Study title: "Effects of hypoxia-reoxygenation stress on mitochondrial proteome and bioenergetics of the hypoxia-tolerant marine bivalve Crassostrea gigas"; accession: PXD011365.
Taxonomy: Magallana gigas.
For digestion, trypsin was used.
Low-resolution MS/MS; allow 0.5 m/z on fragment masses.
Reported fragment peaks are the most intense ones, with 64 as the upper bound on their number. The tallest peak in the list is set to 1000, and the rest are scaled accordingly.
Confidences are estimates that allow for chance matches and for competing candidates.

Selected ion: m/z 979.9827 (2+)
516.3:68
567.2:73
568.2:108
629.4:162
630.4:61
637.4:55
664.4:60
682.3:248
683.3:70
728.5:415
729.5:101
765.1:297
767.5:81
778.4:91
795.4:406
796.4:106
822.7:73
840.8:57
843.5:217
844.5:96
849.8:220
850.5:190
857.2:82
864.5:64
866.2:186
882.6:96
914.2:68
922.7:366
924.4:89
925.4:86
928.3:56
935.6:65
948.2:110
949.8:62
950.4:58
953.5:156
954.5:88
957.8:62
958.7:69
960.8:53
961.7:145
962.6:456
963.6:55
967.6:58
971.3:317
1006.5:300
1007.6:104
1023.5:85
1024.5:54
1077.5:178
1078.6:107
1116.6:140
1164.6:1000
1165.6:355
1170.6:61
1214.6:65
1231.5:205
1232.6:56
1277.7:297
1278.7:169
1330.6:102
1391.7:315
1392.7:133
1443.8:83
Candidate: DLSDHNISAYDVLQNVR
ID confidence: 0.99
Precursor error: +0.8 ppm | Bonds covered: 13 of 16 | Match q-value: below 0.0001 | Precursor neutral mass: 1957.951 Da
What each peak is: y4 516.3; y5 629.4; y6 728.5; y7 843.5; y8 1006.5; y9 1077.5; y10 1164.6; y11 1277.7; y12 1391.7; y13++ 765.1; y14++ 822.7; y15++ 866.2; y16++ 922.7; b5 568.2; b6 682.3; b7 795.4; b8 882.6; b9 953.5; b10 1116.6; b11 1231.5; b12 1330.6; b13 1443.8; b6-H2O 664.4; b7-NH3 778.4; b8-H2O 864.5; b11-NH3 1214.6; a7 767.5; prec-H2O++ 971.3; y5 M+1 630.4; b6 M+1 683.3; y6 M+1 729.5; b7 M+1 796.4; y7 M+1 844.5; b9 M+1 954.5; y8 M+1 1007.6; y9 M+1 1078.6; y10 M+1 1165.6; b11 M+1 1232.6; y11 M+1 1278.7; y12 M+1 1392.7